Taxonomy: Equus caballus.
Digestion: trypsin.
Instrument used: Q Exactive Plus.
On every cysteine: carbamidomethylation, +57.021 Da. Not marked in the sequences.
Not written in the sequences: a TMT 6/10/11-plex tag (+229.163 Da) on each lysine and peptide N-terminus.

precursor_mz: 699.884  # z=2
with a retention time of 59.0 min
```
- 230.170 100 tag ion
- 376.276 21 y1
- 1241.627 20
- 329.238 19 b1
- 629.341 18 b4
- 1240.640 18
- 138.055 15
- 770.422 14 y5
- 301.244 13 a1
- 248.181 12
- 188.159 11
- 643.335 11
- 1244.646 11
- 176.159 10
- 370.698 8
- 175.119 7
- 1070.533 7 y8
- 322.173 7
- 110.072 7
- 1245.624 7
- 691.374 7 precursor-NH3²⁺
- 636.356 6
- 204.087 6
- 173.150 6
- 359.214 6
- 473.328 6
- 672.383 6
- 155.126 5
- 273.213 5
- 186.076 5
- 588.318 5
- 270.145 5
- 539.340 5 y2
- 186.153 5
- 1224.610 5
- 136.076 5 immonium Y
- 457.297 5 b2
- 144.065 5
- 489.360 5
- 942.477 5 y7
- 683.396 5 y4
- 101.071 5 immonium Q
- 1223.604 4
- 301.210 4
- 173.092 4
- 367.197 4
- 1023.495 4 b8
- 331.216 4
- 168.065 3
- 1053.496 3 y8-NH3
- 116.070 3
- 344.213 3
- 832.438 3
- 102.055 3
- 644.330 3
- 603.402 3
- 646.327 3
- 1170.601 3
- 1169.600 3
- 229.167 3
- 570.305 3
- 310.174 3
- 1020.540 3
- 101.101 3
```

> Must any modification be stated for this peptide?
The answer is no.

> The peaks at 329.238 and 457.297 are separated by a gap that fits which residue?
Peak-to-peak difference 128.059; matches glutamine (Q), residue mass 128.059.

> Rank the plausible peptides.
1. VQGDSGSYK (99%)